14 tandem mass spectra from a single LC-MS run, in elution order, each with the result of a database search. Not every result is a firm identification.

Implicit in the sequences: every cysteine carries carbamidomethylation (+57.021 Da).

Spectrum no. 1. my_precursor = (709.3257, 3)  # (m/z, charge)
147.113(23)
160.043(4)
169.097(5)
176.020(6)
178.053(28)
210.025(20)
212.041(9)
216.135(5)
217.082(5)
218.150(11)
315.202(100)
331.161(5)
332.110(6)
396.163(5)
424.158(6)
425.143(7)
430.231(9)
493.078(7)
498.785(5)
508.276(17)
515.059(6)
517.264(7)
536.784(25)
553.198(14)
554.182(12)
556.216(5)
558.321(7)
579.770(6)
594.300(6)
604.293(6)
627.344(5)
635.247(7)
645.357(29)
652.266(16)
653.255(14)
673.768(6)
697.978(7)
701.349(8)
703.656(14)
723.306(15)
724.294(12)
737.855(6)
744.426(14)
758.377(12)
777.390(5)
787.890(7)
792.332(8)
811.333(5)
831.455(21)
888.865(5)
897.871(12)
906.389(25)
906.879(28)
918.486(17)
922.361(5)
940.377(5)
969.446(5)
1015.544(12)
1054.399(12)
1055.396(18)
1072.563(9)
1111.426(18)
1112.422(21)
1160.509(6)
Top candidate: NGDHEVASEDGPSSVSKDPAK
Assignment confidence: confident
Annotated peaks:
mz,ion
315.202,y3
645.357,y6
906.389,b18++
536.784,y11++
147.113,y1
1112.422,b11 M+1
831.455,y8
1111.426,b11
918.486,y9
508.276,y10++
652.266,b6
723.306,b7
744.426,y7
553.198,b5
703.656,precursor-NH3+++
1054.399,b10
897.871,b18-NH3++
1015.544,y10
218.150,y2
430.231,y4
1072.563,y11
792.332,b8-H2O
558.321,y5
635.247,b6-NH3
424.158,b4
594.300,y12++
737.855,y15++
332.110,internal-SED
331.161,internal-SKD
169.097,internal-PA
969.446,y19-NH3++
922.361,b9-NH3
217.082,internal-SE
396.163,a4
556.216,b11++
216.135,internal-SK
627.344,y6-H2O

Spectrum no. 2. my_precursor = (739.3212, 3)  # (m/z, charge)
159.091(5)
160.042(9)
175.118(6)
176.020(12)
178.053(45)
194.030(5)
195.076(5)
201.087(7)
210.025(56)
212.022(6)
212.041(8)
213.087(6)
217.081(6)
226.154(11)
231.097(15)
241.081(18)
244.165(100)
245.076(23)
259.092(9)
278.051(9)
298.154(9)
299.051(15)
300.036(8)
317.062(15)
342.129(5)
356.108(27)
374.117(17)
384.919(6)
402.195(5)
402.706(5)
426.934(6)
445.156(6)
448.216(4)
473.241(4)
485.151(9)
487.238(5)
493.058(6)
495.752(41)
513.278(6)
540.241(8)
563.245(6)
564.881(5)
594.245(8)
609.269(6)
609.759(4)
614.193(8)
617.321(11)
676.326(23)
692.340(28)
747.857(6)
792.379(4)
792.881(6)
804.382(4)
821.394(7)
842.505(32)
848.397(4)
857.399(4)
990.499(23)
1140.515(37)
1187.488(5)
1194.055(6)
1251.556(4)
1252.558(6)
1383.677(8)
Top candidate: EEDEEAEPEDNVQDKVDPK picked at isotope +1
Assignment confidence: probable
Annotated peaks:
mz,ion
244.165,y2
692.340,y12++
356.108,b3-H2O
241.081,b2-H2O
374.117,b3
231.097,a2
226.154,y2-H2O
259.092,b2
485.151,b4-H2O
1383.677,y12
614.193,b5-H2O
747.857,y13-H2O++
445.156,internal-DEEA
792.881,y14++ M+1
342.129,internal-PED
792.379,y14++

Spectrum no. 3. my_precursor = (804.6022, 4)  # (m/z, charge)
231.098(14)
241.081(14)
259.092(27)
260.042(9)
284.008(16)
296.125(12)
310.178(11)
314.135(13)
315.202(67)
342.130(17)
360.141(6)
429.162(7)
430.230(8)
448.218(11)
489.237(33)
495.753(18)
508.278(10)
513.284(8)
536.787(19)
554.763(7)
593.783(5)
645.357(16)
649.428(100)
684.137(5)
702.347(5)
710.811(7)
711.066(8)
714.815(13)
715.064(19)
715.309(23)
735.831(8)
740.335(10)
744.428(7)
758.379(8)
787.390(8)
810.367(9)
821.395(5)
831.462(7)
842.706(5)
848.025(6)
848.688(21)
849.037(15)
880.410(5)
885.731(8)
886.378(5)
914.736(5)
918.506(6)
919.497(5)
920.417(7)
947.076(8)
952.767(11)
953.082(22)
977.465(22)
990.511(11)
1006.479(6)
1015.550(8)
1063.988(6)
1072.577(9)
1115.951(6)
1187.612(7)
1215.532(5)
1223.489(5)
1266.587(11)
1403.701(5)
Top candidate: EETPSENGMNNGDHEVASEDGPSSVSKDPAK picked at isotope +1
Assignment confidence: possible
Also possible: EETPSENGMNN[Deamidated]GDHEVASEDGPSSVSKDPAK (unlikely); EETPSEN[Deamidated]GMNNGDHEVASEDGPSSVSKDPAK (unlikely)
Annotated peaks, assuming the first:
mz,ion
315.202,y3
259.092,b2
536.787,y11++
342.130,b3-H2O
645.357,y6
231.098,a2
241.081,b2-H2O
314.135,internal-PSE
296.125,internal-PSE-H2O
508.278,y10++
1072.577,y11
787.390,y16++
1015.550,y10
430.230,y4
1187.612,y12
831.462,y8
744.428,y7
1006.479,y20++
360.141,b3
918.506,y9
702.347,y14++

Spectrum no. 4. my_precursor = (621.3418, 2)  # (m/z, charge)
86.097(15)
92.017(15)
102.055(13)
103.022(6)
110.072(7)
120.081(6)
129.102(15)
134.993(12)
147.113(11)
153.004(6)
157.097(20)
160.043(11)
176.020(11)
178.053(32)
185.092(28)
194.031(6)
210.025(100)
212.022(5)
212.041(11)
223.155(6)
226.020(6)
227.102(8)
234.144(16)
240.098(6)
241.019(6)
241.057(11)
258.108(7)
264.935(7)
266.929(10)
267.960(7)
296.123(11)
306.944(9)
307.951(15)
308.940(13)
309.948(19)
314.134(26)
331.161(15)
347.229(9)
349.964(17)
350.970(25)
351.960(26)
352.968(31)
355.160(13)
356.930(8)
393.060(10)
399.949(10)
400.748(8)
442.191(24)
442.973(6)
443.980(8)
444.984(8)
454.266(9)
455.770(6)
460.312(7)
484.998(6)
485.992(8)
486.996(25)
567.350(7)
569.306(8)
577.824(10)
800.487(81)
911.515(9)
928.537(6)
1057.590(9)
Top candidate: SPEQPGSVILSK
Assignment confidence: confident
Annotated peaks:
mz,ion
800.487,y8
185.092,b2
314.134,b3
442.191,b4
157.097,a2
234.144,y2
129.102,y1-H2O
86.097,imm. L/I
102.055,imm. E
355.160,internal-PEQ
296.123,b3-H2O
147.113,y1
577.824,y11++
454.266,internal-PGSVI
911.515,y9-NH3
1057.590,y10
347.229,y3
569.306,y11-NH3++
400.748,y8++
460.312,y4
567.350,internal-PGSVIL
928.537,y9
455.770,y9-H2O++

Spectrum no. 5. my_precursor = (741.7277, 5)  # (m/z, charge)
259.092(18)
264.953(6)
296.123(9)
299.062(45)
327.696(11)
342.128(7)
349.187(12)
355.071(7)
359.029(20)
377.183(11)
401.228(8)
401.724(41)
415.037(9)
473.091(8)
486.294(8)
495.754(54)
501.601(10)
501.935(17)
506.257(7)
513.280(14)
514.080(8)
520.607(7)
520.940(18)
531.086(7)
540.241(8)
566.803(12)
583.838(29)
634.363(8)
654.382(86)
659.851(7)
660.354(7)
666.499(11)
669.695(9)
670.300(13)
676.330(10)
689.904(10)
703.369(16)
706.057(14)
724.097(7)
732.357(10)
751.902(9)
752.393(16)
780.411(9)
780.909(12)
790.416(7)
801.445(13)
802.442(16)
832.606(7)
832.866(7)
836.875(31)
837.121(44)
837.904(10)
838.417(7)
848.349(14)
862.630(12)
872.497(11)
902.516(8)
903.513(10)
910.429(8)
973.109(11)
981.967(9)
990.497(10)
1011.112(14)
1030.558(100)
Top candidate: EETPSEN[Deamidated]GMNNGDHEVASEDGPSSVSKDPAKTTER picked at isotope +2
Assignment confidence: possible
Also possible: EETPSENGMNN[Deamidated]GDHEVASEDGPSSVSKDPAKTTER picked at isotope +2 (unlikely); EETPSENGMNNGDHEVASEDGPSSVSKDPAKTTER picked at isotope +3 (unlikely); EETPSENGMN[Deamidated]NGDHEVASEDGPSSVSKDPAKTTER picked at isotope +2 (unlikely)
Annotated peaks, assuming the first:
mz,ion
401.724,y7++
259.092,b2
520.940,y15+++ M+1
501.935,y14+++ M+1
802.442,y7
703.369,y13++
780.909,y15++ M+1
566.803,y10++
501.601,y14+++
751.902,y14++
780.411,y15++
634.363,y5
520.607,y15+++
660.354,y12++ M+1
342.128,b3-H2O
506.257,y4
659.851,y12++

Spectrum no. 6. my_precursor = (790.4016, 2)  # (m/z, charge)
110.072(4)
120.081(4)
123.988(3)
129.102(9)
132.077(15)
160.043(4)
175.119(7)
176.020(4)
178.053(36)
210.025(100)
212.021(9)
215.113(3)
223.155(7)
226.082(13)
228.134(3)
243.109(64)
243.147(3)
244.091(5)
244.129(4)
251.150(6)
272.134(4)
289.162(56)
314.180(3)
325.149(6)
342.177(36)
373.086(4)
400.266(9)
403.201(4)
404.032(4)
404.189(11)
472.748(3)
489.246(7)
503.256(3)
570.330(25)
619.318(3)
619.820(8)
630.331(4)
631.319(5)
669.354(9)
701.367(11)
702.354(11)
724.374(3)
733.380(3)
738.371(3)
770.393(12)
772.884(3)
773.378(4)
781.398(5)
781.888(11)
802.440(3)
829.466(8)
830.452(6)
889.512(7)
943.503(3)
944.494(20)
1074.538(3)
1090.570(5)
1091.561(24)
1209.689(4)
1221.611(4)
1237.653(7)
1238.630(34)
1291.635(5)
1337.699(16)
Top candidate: NQVFFNKAQVN[Deamidated]NR
Assignment confidence: confident
Annotated peaks:
mz,ion
243.109,b2
289.162,y2
342.177,b3
1238.630,y10
1091.561,y9
944.494,y8
1337.699,y11
226.082,b2-NH3
702.354,y6
404.189,y3
781.888,precursor-NH3++
669.354,y11++
619.820,y10++
489.246,b4
175.119,y1
325.149,b3-NH3
830.452,y7
1291.635,b11
781.398,precursor-H2O++
631.319,y5
120.081,imm. F
1221.611,y10-NH3
272.134,y2-NH3
503.256,y4
243.147,internal-NK
228.134,internal-QV
472.748,y8++
314.180,a3
733.380,y12++
1074.538,y9-NH3
215.113,a2

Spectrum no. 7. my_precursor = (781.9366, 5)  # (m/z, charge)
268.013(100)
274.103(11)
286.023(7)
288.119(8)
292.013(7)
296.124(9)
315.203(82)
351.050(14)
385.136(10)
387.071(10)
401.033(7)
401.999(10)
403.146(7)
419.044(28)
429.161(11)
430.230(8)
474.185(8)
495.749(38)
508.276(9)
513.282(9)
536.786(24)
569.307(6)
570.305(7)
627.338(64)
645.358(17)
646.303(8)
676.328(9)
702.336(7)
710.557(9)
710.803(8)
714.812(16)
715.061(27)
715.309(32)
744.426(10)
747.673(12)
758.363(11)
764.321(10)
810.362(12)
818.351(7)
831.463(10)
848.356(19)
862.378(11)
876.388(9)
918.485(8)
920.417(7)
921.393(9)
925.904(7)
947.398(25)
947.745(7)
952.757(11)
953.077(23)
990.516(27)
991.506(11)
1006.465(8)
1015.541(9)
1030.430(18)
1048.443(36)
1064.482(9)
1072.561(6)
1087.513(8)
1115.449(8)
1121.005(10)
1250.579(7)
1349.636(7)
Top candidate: DASEASKEETPSENGMNN[Deamidated]GDHEVASEDGPSSVSKDPAK picked at isotope +2
Assignment confidence: possible
Also possible: DASEASKEETPSEN[Deamidated]GMNNGDHEVASEDGPSSVSKDPAK picked at isotope +2 (unlikely); DASEASKEETPSENGMN[Deamidated]NGDHEVASEDGPSSVSKDPAK picked at isotope +2 (unlikely)
Annotated peaks, assuming the first:
mz,ion
315.203,y3
627.338,y6-H2O
1048.443,b10
947.398,b9
536.786,y11++
1030.430,b10-H2O
645.358,y6
747.673,y22+++
810.362,y24+++
274.103,b3
952.757,y28+++
831.463,y8
385.136,b4-H2O
1121.005,y22++
744.426,y7
508.276,y10++
1015.541,y10
918.485,y9
1006.465,y20++
474.185,b5
288.119,internal-ASE
430.230,y4
702.336,y14++
403.146,b4
818.351,b8
1072.561,y11

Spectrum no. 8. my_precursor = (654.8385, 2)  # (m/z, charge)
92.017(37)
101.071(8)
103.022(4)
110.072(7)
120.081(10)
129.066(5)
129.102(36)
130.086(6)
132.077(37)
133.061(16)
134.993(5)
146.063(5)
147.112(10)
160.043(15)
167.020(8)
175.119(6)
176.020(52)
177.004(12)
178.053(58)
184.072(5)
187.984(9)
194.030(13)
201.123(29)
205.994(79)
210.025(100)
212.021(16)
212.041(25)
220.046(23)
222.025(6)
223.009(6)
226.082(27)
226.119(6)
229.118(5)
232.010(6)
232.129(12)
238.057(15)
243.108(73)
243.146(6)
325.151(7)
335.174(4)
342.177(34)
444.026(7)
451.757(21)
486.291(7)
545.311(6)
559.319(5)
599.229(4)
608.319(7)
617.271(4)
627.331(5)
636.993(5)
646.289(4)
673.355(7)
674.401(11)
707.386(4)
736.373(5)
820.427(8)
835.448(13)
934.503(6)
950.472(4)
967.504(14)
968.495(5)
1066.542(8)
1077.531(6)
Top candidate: NQVFFNKAQVN
Assignment confidence: confident
Annotated peaks:
mz,ion
243.108,b2
342.177,b3
226.082,b2-NH3
133.061,y1
967.504,y8
232.129,y2
120.081,imm. F
101.071,imm. Q
820.427,y7
325.151,b3-NH3
559.319,y5
950.472,y8-NH3

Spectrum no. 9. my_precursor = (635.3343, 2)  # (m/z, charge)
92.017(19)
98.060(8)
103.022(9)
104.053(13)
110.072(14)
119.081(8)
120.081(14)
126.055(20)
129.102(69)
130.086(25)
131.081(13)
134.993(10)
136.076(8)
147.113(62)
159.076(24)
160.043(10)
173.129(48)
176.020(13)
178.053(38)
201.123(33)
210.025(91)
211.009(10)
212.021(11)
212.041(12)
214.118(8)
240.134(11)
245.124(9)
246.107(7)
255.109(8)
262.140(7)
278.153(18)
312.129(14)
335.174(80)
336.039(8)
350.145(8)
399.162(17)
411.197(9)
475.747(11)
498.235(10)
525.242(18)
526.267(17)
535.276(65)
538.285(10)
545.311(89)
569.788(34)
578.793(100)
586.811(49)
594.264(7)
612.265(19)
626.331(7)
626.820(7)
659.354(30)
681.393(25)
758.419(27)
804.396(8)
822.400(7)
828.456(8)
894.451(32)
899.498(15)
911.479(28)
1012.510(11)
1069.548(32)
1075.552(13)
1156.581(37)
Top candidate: ISGTH[Oxidation]VNPLGMK
Assignment confidence: probable
Annotated peaks:
mz,ion
578.793,y11++
545.311,y5
335.174,y3
129.102,y1-H2O
535.276,y10++
147.113,y1
173.129,a2
1156.581,y11
569.788,y11-H2O++
201.123,b2
1069.548,y10
894.451,y8-NH3
659.354,y6
911.479,y8
758.419,y7
130.086,y1-NH3
159.076,internal-GT
278.153,y2
526.267,y10-H2O++
399.162,internal-SGTH[Oxidation]
110.072,imm. H
312.129,internal-GTH[Oxidation]
104.053,imm. M
131.081,internal-GT-CO
240.134,b3-H2O
411.197,internal-GTH[Oxidation]V
255.109,internal-TH[Oxidation]
804.396,b8-H2O
214.118,internal-VN
626.331,precursor-H2O++
246.107,internal-SGT
626.820,precursor-NH3++

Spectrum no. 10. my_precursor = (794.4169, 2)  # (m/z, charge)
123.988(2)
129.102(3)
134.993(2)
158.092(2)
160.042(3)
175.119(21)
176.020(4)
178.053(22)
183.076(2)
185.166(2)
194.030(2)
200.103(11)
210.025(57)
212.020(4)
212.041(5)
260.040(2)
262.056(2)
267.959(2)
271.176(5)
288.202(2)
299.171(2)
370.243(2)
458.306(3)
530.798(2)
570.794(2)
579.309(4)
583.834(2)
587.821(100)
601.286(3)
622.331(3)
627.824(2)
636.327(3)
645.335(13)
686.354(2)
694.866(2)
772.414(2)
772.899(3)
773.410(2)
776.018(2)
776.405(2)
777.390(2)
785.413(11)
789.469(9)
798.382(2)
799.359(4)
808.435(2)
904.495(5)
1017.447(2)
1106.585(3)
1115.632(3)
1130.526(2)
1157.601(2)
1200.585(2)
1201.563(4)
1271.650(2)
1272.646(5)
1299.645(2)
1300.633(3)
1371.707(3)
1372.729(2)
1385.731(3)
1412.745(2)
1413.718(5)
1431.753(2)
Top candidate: AQVN[Deamidated]NRDMSIAVLR
Assignment confidence: confident
Annotated peaks:
mz,ion
587.821,y10++
175.119,y1
645.335,y11++
200.103,b2
785.413,precursor-H2O++
789.469,y7
271.176,a3
1413.718,b13
1272.646,y11-NH3
904.495,y8
799.359,b7
1201.563,b11
579.309,y10-NH3++
1371.707,y12-NH3
1300.633,b12
636.327,y11-H2O++
601.286,b11++
458.306,y4
530.798,y9++
183.076,b2-NH3
694.866,y12++
288.202,y2
1271.650,y11-H2O
158.092,y1-NH3
686.354,y12-NH3++
1130.526,b10
299.171,b3
1157.601,y10-NH3
1017.447,b9
370.243,y3-NH3

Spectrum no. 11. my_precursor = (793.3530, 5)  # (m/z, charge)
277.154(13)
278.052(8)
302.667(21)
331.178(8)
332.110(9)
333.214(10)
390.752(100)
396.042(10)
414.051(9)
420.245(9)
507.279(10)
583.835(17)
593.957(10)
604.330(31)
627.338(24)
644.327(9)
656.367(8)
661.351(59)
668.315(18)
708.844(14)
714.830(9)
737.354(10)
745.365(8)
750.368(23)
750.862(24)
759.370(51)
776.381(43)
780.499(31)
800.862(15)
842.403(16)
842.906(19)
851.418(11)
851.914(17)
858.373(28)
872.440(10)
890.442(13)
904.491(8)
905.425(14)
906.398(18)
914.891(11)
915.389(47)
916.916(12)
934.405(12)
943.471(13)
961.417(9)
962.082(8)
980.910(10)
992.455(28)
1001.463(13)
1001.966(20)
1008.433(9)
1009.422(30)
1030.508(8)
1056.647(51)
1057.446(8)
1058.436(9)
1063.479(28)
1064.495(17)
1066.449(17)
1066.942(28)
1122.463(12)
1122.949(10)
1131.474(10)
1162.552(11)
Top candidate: VIEKDASEASKEETPSENGMNN[Deamidated]GDHEVASEDGPSSVSK picked at isotope +1
Assignment confidence: likely
Also possible: VIEKDASEASKEETPSEN[Deamidated]GMNN[Deamidated]GDHEVASEDGPSSVSK (unlikely)
Annotated peaks, assuming the first:
mz,ion
661.351,y7
759.370,b14++
915.389,y18++
776.381,y8
604.330,y6
1009.422,y20++
858.373,y17++
1066.942,y21++ M+1
992.455,y10
1063.479,y11
750.862,b14-NH3++
750.368,b14-H2O++
302.667,y6++
1001.966,b19++ M+1
842.906,b16-NH3++
906.398,y18-H2O++
1066.449,y21++
851.914,b16++ M+1
842.403,b16-H2O++
800.862,y16++
905.425,y9
708.844,b13++
943.471,b9
1001.463,b19++
1122.463,y22-NH3++
851.418,b16++
1162.552,y12
507.279,y5
980.910,y19++
872.440,b8
333.214,y3
420.245,y4
644.327,b12++
714.830,y14++
332.110,internal-SED
656.367,b6
1057.446,y21-H2O++
331.178,y7++
1030.508,b10

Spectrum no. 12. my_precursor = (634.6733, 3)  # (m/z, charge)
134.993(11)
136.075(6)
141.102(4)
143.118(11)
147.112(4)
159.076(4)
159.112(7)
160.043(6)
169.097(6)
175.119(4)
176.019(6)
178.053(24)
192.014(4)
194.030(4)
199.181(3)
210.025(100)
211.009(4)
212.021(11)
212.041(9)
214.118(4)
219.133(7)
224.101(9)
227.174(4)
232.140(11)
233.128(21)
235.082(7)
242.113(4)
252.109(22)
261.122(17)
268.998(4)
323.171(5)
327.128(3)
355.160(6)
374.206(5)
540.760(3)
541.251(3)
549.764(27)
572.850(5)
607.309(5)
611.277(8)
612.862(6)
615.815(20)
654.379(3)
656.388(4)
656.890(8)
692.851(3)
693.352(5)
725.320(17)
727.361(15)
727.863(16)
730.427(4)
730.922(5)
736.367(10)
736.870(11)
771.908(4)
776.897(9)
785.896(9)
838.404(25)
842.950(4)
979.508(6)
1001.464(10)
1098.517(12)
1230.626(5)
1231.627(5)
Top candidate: NHPIKAQSPEQPGSVILS
Assignment confidence: probable
Annotated peaks:
mz,ion
252.109,b2
615.815,b11++
727.863,b14-NH3++
727.361,b14-H2O++
736.870,b14++ M+1
736.367,b14++
776.897,b15-H2O++
785.896,b15++
224.101,internal-PGS-H2O
235.082,b2-NH3
219.133,y2
355.160,internal-PEQ
607.309,b11-NH3++
693.352,b13++ M+1
1231.627,b11 M+1
1230.626,b11
242.113,internal-PGS
692.851,b13++
654.379,y7-H2O

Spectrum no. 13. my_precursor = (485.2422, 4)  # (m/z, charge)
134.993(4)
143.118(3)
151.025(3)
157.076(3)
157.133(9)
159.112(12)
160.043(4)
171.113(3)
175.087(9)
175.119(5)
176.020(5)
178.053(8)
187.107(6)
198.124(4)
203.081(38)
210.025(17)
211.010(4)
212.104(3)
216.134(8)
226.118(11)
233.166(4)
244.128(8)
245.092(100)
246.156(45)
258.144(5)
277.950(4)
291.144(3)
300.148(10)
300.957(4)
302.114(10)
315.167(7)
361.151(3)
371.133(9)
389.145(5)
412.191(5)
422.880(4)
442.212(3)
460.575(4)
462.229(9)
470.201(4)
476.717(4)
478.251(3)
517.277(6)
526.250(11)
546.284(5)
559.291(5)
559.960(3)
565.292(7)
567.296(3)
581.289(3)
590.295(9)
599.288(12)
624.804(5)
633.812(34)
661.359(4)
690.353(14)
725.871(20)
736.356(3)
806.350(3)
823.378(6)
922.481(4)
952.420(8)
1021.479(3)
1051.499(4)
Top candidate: FN[Ammonia-loss]GSVAISKVESHHTDAR
Assignment confidence: likely
Annotated peaks:
mz,ion
245.092,b2
246.156,y2
633.812,y11++
725.871,y13++
690.353,y12++
159.112,internal-SV-CO
599.288,y5
226.118,internal-GSV-H2O
526.250,y9++
302.114,b3
300.148,y5++
590.295,y10++
462.229,y4
371.133,b4-H2O
244.128,internal-GSV
216.134,internal-SK
952.420,y8
565.292,y16+++
315.167,internal-GSVA
823.378,y7
517.277,y14+++
187.107,internal-SV
624.804,y11-H2O++
175.119,y1
258.144,internal-SVA
546.284,y15+++
389.145,b4
412.191,y7++
470.201,b5-H2O
460.575,y12+++
1051.499,y9
198.124,internal-SK-H2O
476.717,y8++
422.880,y11+++
171.113,internal-VA
291.144,y5-H2O++
361.151,a4
806.350,y7-NH3
143.118,internal-VA-CO

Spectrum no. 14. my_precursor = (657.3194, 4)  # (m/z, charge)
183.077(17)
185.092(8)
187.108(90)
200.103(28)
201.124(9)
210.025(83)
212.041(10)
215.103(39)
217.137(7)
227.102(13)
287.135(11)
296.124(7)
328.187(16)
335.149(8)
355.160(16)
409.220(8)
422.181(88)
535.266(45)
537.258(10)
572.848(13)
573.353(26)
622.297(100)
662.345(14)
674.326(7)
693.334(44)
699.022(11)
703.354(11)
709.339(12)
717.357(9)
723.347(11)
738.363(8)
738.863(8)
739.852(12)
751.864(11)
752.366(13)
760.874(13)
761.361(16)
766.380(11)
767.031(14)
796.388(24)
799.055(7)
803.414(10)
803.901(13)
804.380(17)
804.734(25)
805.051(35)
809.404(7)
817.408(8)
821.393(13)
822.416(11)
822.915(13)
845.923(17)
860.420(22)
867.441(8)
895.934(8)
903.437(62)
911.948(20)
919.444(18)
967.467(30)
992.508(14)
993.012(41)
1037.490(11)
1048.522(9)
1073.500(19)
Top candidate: no peptide assigned

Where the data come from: Proteins were cut into peptides with trypsin. Acquisition instrument: Q Exactive.